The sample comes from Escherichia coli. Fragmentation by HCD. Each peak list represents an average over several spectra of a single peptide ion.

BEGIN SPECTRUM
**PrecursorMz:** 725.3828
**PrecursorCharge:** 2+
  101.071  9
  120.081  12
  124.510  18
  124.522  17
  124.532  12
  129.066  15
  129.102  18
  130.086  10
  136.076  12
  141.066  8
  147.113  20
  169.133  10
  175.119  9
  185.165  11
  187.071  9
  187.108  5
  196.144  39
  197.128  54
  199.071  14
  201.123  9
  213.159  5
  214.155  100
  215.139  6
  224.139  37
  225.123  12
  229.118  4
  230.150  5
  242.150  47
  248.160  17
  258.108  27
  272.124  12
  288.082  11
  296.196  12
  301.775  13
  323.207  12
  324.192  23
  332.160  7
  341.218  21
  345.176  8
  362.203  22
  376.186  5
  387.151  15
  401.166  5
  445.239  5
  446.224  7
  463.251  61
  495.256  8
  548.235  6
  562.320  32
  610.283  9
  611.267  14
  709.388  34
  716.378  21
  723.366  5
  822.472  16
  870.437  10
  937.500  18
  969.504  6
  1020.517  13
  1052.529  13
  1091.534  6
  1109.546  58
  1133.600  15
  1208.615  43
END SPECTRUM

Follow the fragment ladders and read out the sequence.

Given a precursor m/z of 725.3828 and a charge of 2+, the neutral mass equals 1448.751 Da.

y ions read from the C-terminal end; the starting point is water plus a proton (19.018):
y1 147.113: +128.095 = K
y2 248.160: +101.047 = T
y3 362.203: +114.043 = N
y4 463.251: +101.048 = T
y5 562.320: +99.069 = V
y6 709.388: +147.068 = F
y7 822.472: +113.084 = L/I
y8 937.500: +115.028 = D
y9 1052.529: +115.029 = D
y10 1109.546: +57.017 = G
y11 1208.615: +99.069 = V
Subtracting the last y ion from MH+: 241.14 = a gap that may be L/I + Q (this step gives no order)

The b series is read from the N-terminus and starts from a proton (1.007):
b2 242.150: +241.143 = a gap that may be L/I + Q (this step gives no order)
b3 341.218: +99.068 = V

Combined: (241.143 Da)VGDDLFVTNTK. These steps give only the mass of each gap. L is written for L/I.

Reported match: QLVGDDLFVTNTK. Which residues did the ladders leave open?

- QL: calculated 241.143, observed 241.143
Whole peptide: calculated 1448.751 Da, measured 1448.751.

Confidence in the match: very high
Ions assigned:
101.071,a1
120.081,imm(F)
129.102,y1-H2O
130.086,y1-NH3
147.113,y1
185.165,internal LV-CO
201.123,internal VT
213.159,internal LV
214.155,a2
224.139,b2-H2O
225.123,b2-NH3
229.118,internal DL
230.150,y2-H2O
242.150,b2
248.160,y2
272.124,internal VGD
288.082,internal GDD
323.207,b3-H2O
324.192,b3-NH3
341.218,b3
345.176,y3-NH3
362.203,y3
376.186,internal DLF
387.151,internal VGDD
401.166,internal GDDL
445.239,y4-H2O
446.224,y4-NH3
463.251,y4
495.256,b5-H2O
562.320,y5
610.283,b6-H2O
611.267,b6-NH3
709.388,y6
716.378,p-H2O²⁺
723.366,b7-H2O
822.472,y7
870.437,b8-H2O
937.500,y8
969.504,b9-H2O
1052.529,y9
1091.534,y10-H2O
1109.546,y10
1208.615,y11